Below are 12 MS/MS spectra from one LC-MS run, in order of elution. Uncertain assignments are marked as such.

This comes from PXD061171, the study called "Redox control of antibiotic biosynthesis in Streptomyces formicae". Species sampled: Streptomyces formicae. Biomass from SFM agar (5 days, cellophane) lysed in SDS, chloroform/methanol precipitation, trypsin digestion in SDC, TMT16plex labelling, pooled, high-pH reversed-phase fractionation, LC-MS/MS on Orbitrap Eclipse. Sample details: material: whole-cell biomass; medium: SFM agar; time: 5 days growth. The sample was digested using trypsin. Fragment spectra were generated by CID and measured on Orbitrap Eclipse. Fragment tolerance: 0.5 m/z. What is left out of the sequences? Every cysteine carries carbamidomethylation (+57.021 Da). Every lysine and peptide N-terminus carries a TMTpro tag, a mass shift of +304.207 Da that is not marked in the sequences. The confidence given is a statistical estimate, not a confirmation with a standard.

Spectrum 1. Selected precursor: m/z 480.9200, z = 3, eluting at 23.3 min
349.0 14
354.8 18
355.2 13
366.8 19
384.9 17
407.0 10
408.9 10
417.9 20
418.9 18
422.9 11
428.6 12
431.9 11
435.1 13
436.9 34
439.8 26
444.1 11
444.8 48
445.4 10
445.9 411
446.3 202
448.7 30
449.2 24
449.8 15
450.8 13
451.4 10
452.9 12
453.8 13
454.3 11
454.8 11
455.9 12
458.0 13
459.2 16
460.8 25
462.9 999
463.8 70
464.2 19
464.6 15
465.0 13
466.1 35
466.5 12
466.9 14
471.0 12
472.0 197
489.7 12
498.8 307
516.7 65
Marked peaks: nothing assigned
Interpretation: unassigned

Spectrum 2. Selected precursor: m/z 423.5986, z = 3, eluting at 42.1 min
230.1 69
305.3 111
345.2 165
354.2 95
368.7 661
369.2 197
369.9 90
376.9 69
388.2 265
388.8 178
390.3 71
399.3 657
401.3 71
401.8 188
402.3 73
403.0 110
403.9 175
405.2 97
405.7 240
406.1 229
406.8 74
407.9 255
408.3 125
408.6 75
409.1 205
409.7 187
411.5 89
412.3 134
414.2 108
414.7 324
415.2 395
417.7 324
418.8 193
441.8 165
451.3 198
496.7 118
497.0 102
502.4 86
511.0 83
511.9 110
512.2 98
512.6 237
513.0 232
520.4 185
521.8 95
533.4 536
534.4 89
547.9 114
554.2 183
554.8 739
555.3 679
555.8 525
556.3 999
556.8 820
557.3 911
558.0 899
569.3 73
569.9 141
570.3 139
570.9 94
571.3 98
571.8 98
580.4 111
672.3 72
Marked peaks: nothing assigned
Interpretation: no reliable match

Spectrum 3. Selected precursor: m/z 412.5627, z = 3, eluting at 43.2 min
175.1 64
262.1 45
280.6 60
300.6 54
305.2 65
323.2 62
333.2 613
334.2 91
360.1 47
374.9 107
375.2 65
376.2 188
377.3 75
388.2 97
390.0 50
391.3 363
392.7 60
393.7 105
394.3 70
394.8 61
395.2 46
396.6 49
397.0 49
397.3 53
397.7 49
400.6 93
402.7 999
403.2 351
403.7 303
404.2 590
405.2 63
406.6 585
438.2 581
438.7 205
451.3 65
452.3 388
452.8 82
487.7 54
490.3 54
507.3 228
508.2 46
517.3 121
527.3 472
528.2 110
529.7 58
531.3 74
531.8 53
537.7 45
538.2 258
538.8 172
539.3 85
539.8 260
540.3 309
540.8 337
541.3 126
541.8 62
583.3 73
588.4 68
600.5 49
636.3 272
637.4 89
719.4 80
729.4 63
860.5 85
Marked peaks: nothing assigned
Interpretation: not identified

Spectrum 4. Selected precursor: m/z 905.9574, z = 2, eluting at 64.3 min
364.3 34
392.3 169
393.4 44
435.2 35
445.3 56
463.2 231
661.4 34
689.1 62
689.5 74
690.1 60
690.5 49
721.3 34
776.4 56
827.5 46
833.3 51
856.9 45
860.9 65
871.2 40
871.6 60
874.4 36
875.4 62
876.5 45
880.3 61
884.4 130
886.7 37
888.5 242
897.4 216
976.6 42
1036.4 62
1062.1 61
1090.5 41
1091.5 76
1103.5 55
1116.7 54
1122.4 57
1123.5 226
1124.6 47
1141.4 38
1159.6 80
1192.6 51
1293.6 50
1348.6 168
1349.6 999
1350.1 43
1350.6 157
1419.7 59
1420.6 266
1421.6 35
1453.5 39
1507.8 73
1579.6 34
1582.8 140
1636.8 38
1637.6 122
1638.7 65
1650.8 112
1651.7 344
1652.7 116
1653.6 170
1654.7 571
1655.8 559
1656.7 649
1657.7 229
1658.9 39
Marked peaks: nothing assigned
Interpretation: not identified

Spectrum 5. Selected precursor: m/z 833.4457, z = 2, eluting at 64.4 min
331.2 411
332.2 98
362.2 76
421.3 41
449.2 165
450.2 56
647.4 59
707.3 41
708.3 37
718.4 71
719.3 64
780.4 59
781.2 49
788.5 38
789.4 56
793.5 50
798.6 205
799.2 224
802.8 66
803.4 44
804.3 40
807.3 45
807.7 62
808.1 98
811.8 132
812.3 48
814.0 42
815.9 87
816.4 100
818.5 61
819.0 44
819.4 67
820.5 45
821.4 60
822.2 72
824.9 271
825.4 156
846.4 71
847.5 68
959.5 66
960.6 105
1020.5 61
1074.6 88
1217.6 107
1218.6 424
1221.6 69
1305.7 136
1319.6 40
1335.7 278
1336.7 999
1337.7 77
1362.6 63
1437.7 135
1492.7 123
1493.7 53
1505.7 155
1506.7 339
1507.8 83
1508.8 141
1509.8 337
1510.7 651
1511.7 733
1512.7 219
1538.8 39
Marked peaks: 331.2 is y3, 362.2 is b1, 421.3 is a2, 449.2 is b2, 450.2 is b2 isotope, 647.4 is b4, 707.3 is y6, 718.4 is b5, 803.4 is y7-NH3, 818.5 is a6, 846.4 is b6, 959.5 is b7, 1217.6 is y11, 1335.7 is b10
Interpretation: GSPTAQINFDGVR [0.90]
Source protein: Butyryl-CoA dehydrogenase (KY5_1171c, A0A291Q396)

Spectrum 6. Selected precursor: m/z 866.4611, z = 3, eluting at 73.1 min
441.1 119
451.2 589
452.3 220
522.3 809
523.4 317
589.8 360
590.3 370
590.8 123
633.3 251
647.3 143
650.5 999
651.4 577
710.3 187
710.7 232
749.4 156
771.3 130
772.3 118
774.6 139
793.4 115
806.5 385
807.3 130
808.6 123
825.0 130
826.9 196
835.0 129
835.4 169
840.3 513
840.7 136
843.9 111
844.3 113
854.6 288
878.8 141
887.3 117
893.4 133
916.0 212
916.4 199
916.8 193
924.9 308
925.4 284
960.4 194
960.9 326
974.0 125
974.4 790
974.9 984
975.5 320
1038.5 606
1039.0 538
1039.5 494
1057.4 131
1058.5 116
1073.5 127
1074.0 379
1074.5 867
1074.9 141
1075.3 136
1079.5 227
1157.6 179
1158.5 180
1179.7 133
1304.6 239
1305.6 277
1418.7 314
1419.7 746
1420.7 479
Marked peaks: nothing assigned
Interpretation: unidentified

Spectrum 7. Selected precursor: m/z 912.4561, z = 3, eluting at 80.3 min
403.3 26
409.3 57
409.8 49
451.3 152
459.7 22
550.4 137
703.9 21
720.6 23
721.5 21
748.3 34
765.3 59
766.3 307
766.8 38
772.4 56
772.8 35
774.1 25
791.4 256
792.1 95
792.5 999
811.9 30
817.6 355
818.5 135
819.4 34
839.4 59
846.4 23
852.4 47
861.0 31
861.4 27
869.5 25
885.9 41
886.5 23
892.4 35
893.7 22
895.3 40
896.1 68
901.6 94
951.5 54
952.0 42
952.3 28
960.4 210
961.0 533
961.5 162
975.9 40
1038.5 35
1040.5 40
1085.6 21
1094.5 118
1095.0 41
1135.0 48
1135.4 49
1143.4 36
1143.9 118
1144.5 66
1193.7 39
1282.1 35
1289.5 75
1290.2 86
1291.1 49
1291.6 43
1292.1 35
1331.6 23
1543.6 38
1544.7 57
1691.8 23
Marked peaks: nothing assigned
Interpretation: no reliable match

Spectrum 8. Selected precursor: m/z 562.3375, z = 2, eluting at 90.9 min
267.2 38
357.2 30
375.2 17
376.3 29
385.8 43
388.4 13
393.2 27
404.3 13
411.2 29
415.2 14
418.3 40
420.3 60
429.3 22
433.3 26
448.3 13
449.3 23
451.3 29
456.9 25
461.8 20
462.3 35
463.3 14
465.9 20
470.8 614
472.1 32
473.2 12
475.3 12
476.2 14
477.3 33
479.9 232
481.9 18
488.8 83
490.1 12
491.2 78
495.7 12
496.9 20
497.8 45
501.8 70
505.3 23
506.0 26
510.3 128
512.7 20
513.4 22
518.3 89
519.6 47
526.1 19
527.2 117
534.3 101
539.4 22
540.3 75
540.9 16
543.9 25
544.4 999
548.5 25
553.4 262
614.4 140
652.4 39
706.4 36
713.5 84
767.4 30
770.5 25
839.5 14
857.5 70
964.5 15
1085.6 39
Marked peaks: nothing assigned
Interpretation: no peptide assigned

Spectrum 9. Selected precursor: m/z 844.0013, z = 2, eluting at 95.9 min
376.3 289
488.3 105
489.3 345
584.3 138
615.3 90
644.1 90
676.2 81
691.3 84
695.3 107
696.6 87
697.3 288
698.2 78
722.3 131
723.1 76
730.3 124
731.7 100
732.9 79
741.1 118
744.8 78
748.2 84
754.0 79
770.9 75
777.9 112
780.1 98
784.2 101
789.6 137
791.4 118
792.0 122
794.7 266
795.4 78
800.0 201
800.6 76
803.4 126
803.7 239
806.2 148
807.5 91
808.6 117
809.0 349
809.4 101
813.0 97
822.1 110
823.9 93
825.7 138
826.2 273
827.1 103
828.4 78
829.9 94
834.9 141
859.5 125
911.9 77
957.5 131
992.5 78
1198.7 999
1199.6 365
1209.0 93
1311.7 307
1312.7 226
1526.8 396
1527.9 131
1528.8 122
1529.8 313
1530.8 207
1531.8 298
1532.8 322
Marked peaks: nothing assigned
Interpretation: unknown

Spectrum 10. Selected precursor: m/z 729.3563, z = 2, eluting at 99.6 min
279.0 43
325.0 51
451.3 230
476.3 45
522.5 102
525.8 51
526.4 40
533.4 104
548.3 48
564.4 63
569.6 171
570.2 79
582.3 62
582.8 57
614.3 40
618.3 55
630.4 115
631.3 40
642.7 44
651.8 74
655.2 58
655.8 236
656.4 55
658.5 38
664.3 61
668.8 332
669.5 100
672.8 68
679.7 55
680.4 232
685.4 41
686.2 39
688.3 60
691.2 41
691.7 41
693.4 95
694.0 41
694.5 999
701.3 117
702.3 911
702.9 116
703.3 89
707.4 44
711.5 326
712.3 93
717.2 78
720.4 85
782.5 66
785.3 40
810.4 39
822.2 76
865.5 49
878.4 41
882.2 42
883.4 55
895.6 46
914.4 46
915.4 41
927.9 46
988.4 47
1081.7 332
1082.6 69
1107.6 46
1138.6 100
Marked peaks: nothing assigned
Interpretation: unknown

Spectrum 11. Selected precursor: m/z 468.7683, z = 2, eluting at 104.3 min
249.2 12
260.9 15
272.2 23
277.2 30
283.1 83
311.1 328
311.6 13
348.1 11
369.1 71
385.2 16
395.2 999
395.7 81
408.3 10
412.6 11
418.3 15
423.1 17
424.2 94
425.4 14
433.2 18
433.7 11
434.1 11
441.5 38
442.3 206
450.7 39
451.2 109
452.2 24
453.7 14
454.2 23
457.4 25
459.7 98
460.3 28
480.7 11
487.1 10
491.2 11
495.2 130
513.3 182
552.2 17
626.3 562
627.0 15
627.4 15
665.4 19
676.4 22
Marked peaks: nothing assigned
Interpretation: unassigned

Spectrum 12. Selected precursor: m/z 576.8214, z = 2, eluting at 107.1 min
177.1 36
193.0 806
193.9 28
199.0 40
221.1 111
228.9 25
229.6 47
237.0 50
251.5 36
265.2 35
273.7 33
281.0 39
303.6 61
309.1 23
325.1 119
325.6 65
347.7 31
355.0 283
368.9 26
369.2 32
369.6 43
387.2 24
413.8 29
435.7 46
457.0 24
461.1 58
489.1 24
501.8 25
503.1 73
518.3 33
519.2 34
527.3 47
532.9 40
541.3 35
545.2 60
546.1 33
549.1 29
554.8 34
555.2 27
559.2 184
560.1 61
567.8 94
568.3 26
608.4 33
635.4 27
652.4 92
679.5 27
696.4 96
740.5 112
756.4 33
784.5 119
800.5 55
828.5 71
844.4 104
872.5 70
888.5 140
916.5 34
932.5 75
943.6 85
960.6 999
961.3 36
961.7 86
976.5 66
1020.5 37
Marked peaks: nothing assigned
Interpretation: unassigned